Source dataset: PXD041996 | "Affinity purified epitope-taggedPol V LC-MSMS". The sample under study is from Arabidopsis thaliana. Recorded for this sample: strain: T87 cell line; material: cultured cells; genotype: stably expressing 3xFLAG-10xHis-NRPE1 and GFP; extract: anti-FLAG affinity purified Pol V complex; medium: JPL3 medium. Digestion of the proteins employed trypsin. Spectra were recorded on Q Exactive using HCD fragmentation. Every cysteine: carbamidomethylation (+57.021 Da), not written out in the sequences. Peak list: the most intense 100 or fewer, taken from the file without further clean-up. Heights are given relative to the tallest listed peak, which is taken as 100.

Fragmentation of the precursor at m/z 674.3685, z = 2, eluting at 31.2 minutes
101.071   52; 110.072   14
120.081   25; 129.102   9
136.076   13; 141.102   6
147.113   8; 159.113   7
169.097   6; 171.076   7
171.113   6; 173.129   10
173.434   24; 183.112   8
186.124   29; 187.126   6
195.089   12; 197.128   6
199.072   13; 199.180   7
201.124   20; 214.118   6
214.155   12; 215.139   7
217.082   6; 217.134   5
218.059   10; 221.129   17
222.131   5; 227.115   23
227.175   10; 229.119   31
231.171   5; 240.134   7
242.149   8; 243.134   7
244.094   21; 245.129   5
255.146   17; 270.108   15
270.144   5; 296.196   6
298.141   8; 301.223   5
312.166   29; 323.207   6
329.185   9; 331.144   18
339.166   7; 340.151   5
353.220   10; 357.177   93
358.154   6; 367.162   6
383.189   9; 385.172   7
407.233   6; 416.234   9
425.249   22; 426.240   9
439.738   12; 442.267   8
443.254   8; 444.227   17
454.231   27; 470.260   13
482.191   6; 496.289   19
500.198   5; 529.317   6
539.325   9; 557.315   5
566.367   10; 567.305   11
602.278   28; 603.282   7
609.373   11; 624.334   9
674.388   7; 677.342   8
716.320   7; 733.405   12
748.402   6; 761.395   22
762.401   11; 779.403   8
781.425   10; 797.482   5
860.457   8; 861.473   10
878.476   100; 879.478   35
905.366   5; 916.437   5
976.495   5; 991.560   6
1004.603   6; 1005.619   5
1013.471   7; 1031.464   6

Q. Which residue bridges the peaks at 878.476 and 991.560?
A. The separation is 113.084, consistent with leucine or isoleucine (L/I) at residue mass 113.084.

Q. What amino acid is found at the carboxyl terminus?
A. Valine (V)

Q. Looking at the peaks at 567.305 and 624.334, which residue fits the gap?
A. The interval measures 57.029 and matches glycine (G), residue mass 57.021.

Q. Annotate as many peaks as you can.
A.
mz,ion
255.146,y2
312.166,y3
425.249,y4
496.289,y5
609.373,y6
781.425,y8
878.476,y9
439.738,y9^2
991.560,y10
229.119,b2
357.177,b3
470.260,b4
567.305,b5
624.334,b6
860.457,y9-H2O
339.166,b3-H2O
340.151,b3-NH3
201.124,a2
329.185,a3
442.267,a4
242.149,int. AIG
270.108,int. PGD
454.231,int. DQLP
101.071,imm(Q)
110.072,imm(H)
879.478,y9 iso1

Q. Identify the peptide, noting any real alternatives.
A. LDQLPGDIAIGHV
Probability: 99%

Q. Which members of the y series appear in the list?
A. y2, y3, y4, y5, y6, y8, y9 and y10.

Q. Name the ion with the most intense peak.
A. m/z 878.476 represents y9, namely the last 9 residues (PGDIAIGHV), charge 1+.

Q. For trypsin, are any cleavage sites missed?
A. There are none.

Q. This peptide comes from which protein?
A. Amidophosphoribosyltransferase 2, chloroplastic (ASE2, Q9STG9), residues 146 to 158 (not unique: other genes encoding it, 1).